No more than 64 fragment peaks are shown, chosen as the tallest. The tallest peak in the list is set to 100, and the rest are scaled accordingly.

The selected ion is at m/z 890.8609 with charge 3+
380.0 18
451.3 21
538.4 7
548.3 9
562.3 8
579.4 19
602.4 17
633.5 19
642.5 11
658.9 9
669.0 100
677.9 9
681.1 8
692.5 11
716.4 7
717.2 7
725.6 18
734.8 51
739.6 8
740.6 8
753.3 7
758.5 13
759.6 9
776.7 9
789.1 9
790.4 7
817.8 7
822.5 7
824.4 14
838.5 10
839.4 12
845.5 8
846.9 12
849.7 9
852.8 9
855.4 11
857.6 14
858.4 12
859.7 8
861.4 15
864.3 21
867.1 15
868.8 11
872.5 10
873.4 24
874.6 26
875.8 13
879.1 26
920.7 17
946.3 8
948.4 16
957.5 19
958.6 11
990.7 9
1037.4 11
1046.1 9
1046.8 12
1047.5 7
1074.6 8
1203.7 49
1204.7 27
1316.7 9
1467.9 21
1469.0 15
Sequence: [TMTpro]-APVSLANPAGTALPSVDLLQK[TMTpro] - high, 90%
Modified residues: a TMTpro tag on the N-terminus and a TMTpro tag on K21; Formula: C108[13C]14H206N26[15N]4O35; Error: -0.2 ppm; Matched intensity: 52%; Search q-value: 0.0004; Protein: mRNA-decapping enzyme 1A (Dcp1a, Q91YD3); Position in protein: 396-416; Protein's organism: Mus musculus; Precursor neutral mass: 2669.561 Da
Assigned peaks:
m/z 451.3: y1
m/z 562.3: y2-NH3
m/z 579.4: y2
m/z 602.4: y8²⁺
m/z 633.5: b11-H2O²⁺
m/z 642.5: b11²⁺
m/z 658.9: y9²⁺
m/z 669.0: b12-H2O²⁺
m/z 677.9: b12²⁺
m/z 692.5: y3
m/z 725.6: b13-H2O²⁺
m/z 734.8: b13²⁺
m/z 857.6: y14²⁺
m/z 867.1: b16-H2O²⁺
m/z 920.7: y5
m/z 957.5: b7
m/z 958.6: b7 iso1
m/z 1046.8: b19²⁺
m/z 1203.7: y8
m/z 1204.7: y8 iso1
m/z 1316.7: y9
m/z 1467.9: b13
m/z 1469.0: b13 iso1

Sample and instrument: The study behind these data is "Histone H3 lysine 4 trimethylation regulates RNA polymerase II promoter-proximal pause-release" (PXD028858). The sample originates from Mus musculus. The protein sample was treated with trypsin for digestion. The instrument in this experiment was Orbitrap Fusion Lumos; ions were fragmented by CID. The fragment scans are low resolution (about ±0.5 m/z).